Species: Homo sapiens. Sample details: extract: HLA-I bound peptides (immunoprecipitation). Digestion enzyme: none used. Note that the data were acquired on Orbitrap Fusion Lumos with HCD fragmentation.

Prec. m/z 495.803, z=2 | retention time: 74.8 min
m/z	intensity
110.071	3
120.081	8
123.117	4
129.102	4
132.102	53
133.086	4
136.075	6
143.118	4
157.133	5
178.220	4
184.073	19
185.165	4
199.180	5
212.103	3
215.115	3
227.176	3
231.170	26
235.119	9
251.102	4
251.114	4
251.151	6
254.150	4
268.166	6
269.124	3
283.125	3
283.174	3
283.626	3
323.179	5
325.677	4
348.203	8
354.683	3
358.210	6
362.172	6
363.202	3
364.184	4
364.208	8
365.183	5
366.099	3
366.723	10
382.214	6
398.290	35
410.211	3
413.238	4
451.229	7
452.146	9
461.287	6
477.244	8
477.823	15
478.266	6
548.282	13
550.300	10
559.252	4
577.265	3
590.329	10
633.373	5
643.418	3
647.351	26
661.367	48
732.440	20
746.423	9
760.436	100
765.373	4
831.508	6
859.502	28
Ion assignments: 132.102 -> y1 | 231.170 -> y2 | 348.203 -> b3 | 461.287 -> b4 | 590.329 -> b5 | 661.367 -> b6 | 760.436 -> b7 | 859.502 -> b8 | 633.373 -> a6 | 732.440 -> a7 | 831.508 -> a8 | 235.119 -> PH internal | 251.151 -> HL internal | 413.238 -> LEAV internal | 451.229 -> HLEA internal | 477.244 -> PHLE internal | 548.282 -> PHLEA internal | 647.351 -> PHLEAV internal | 110.071 -> H immonium
Suggested sequence: LPHLEAVVI - high, 99%
PTMs: none
Formula: C47H79N11O12
Calculated mass: 989.5910 Da
Share of listed intensity explained: 58%
Cleavages seen: 6 of 8
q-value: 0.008
Protein: Aprataxin (APTX, Q7Z2E3)
Residues: 33-41
Protein's organism: Homo sapiens
Order taken from the database: L1-H3